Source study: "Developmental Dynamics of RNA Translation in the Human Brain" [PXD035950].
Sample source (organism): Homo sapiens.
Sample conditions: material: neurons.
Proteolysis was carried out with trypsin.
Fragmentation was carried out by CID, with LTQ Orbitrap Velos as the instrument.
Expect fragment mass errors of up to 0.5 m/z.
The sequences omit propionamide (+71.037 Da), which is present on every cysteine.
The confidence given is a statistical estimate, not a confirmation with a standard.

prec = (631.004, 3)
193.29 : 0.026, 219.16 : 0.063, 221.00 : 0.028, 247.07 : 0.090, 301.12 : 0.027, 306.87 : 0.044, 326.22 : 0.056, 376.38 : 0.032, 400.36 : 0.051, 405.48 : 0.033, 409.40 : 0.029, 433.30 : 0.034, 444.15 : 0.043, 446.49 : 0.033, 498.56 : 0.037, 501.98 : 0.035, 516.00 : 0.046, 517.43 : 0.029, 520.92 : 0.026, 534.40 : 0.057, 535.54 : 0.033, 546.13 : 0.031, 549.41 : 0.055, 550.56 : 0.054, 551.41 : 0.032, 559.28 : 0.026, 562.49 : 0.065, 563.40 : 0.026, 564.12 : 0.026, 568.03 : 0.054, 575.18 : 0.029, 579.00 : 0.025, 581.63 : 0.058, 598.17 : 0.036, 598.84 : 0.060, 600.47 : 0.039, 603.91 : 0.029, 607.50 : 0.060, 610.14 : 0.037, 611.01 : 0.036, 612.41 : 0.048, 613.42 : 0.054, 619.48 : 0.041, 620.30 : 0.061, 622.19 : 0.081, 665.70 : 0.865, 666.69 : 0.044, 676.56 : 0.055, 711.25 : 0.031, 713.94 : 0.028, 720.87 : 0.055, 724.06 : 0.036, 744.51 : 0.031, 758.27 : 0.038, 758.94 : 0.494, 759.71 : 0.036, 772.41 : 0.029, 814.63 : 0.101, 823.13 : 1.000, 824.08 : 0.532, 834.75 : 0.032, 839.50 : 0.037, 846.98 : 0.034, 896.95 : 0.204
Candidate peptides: {"VFEGEPGNKVNLAELFK": "98%"}
Modifications: none | Molecular formula: C87H135N21O26 | Calculated monoisotopic mass: 1889.9887 Da | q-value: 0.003 | From protein: Peroxiredoxin-5, mitochondrial (PRDX5, P30044) | Species: Homo sapiens | Order not fixed by the main ion series: P6-V10, N11-L12, A13-K17
Marked peaks: b2 (247.07), b3 (376.38), b4 (433.30), b5 (562.49), b5 M+1 (563.40), y5 (607.50), y12++ (665.70), y15++ (823.13), y7 (834.75), y16++ (896.95)